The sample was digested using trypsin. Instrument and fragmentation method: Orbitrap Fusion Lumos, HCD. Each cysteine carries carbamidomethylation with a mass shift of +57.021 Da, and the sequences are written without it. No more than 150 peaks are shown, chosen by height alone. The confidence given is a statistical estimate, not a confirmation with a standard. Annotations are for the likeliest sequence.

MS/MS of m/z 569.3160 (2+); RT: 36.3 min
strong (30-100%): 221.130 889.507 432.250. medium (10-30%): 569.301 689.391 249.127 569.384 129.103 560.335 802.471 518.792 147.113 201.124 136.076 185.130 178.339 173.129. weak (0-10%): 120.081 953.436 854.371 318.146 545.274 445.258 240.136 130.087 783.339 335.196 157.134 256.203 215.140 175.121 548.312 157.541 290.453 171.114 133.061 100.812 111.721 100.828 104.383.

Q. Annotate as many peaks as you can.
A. 120.081: imm F, 129.103: y1-H2O, 130.087: y1-NH3, 147.113: y1, 173.129: SL-CO internal, 201.124: SL internal, 221.130: a2, 249.127: b2, 318.146: b3-H2O, 335.196: y3, 432.250: y4, 445.258: y8²⁺, 518.792: y9²⁺, 689.391: y6, 802.471: y7, 889.507: y8

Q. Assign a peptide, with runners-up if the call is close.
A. TFSLEKPSTK
Estimated confidence: 0.99
Close rivals: n/a

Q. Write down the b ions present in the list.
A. b2.

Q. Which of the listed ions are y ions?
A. y1, y3, y4, y6, y7, y8 and y9.

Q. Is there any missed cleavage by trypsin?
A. Missed cleavages: none.